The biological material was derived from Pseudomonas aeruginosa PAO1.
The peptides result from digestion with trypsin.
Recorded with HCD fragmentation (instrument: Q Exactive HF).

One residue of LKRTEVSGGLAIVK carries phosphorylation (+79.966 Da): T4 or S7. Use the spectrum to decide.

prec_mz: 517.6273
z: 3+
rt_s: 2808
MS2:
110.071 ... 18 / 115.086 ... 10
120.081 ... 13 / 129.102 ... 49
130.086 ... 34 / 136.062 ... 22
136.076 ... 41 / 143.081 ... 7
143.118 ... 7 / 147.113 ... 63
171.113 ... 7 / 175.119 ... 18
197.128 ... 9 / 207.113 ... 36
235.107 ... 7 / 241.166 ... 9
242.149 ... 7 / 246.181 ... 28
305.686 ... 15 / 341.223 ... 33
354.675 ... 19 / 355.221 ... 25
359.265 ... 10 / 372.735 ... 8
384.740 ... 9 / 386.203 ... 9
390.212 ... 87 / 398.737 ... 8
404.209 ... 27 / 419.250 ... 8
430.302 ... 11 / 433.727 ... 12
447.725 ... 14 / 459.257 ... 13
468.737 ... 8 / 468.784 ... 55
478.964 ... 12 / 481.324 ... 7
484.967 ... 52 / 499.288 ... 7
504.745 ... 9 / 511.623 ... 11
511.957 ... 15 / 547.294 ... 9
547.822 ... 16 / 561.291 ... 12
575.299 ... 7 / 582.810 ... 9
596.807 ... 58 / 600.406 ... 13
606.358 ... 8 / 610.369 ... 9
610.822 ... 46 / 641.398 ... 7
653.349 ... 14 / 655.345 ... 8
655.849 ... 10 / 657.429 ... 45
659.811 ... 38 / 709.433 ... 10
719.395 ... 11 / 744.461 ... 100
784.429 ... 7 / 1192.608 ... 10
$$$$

Assigned site T4: LKRT[Phospho]EVSGGLAIVK. The evidence from b5^2 at 354.675, y8^2 at 372.735 and y8 at 744.461 fits T4 and not S7.

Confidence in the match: almost certain
Peaks accounted for: 744.46 y8, 147.11 y1, 596.81 b11^2, 484.97 precursor-H3PO4^3, 129.10 y1-H2O, 657.43 y7, 130.09 y1-NH3, 246.18 y2, 404.21 b6^2, 355.22 b6-H3PO4^2, 354.68 b5^2, 547.82 b11-H3PO4^2, 305.69 b5-H3PO4^2, 511.96 precursor-H2O^3 iso1, 653.35 b12^2, 447.73 b7^2, 600.41 y6, 561.29 b10^2, 430.30 y4, 511.62 precursor-H2O^3, 719.40 y13^2, 359.27 y3, 655.85 y12^2 iso1, 1192.61 b11, 709.43 b6-H3PO4, 241.17 b4-H3PO4^2, 610.37 b5-H3PO4, 504.75 b9^2, 655.35 y12^2, 372.74 y8^2, 606.36 y12-H3PO4^2, 398.74 b7-H3PO4^2, 481.32 b4-H3PO4, 171.11 internal-GL, 143.12 internal-GL-CO, 242.15 internal-GLA